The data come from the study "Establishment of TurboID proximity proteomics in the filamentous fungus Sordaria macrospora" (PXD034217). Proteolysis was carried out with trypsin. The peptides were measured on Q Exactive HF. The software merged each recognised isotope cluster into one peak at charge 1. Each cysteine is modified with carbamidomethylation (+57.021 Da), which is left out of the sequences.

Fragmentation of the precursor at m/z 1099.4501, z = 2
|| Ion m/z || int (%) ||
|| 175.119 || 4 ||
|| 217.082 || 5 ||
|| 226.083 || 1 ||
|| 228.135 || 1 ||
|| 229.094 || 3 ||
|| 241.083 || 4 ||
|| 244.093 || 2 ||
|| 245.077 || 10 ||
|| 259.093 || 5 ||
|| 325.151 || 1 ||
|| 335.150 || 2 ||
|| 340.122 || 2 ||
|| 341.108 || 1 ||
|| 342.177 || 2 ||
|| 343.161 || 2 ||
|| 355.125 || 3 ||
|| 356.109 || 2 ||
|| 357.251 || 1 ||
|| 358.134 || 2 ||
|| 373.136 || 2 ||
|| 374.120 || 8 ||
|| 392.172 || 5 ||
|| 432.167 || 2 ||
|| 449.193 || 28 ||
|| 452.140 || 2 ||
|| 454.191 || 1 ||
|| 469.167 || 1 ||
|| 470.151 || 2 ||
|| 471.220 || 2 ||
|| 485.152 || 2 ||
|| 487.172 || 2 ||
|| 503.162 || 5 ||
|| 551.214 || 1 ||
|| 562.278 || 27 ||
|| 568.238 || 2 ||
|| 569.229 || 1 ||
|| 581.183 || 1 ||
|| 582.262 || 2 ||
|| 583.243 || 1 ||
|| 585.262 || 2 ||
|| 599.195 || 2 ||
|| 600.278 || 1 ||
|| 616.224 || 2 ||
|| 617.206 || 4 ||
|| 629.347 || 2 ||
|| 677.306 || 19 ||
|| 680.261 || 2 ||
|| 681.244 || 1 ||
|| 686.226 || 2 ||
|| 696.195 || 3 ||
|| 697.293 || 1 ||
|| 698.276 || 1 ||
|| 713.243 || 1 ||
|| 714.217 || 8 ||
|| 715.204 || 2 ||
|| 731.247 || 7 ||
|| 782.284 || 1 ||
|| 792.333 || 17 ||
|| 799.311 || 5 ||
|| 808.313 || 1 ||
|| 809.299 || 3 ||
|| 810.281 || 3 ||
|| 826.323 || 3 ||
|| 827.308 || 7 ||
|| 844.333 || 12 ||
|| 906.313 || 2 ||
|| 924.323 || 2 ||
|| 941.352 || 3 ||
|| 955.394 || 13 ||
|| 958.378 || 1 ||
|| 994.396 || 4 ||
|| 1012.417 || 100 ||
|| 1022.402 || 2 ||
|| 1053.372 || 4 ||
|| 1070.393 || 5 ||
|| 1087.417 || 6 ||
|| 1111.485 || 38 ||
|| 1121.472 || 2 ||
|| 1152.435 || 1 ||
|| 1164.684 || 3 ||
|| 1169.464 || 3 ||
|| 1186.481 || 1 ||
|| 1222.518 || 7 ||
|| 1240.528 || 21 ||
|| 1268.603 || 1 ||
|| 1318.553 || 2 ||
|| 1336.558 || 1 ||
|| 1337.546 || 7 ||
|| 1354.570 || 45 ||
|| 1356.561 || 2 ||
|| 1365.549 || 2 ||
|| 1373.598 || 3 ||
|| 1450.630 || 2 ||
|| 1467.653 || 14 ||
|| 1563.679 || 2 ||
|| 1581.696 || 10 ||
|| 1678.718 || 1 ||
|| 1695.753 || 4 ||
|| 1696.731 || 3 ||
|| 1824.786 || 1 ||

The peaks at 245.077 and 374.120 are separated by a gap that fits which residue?
Gap 129.043: glutamate (E), residue mass 129.043.

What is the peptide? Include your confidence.
DEEENNLNEVGYDDIGGCR - 0.99

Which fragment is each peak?
| m/z | ion |
|---|---|
| 175.119 | y_1 |
| 217.082 | a_2 |
| 226.083 | internal-EN-H2O |
| 228.135 | internal-NL |
| 229.094 | internal-NN |
| 241.083 | internal-EE-H2O |
| 244.093 | internal-EN |
| 245.077 | b_2 |
| 259.093 | internal-EE |
| 325.151 | internal-NEV-H2O |
| 335.150 | y_2 |
| 342.177 | internal-NNL |
| 343.161 | internal-NEV |
| 355.125 | internal-EEN-H2O |
| 356.109 | b_3-H2O |
| 358.134 | internal-ENN |
| 373.136 | internal-EEN |
| 374.120 | b_3 |
| 392.172 | y_3 |
| 432.167 | y_4-NH3 |
| 449.193 | y_4 |
| 471.220 | internal-ENNL |
| 485.152 | b_4-H2O |
| 503.162 | b_4 |
| 562.278 | y_5 |
| 599.195 | b_5-H2O |
| 617.206 | b_5 |
| 677.306 | y_6 |
| 713.243 | b_6-H2O |
| 714.217 | b_6-NH3 |
| 731.247 | b_6 |
| 792.333 | y_7 |
| 826.323 | b_7-H2O |
| 827.308 | b_7-NH3 |
| 844.333 | b_7 |
| 941.352 | b_8-NH3 |
| 955.394 | y_8 |
| 958.378 | b_8 |
| 1012.417 | y_9 |
| 1070.393 | b_9-NH3 |
| 1087.417 | b_9 |
| 1111.485 | y_10 |
| 1169.464 | b_10-NH3 |
| 1186.481 | b_10 |
| 1222.518 | y_11-H2O |
| 1240.528 | y_11 |
| 1336.558 | y_12-H2O |
| 1337.546 | y_12-NH3 |
| 1354.570 | y_12 |
| 1450.630 | y_13-NH3 |
| 1467.653 | y_13 |
| 1563.679 | y_14-H2O |
| 1581.696 | y_14 |
| 1678.718 | y_15-NH3 |
| 1695.753 | y_15 |
| 1824.786 | y_16 |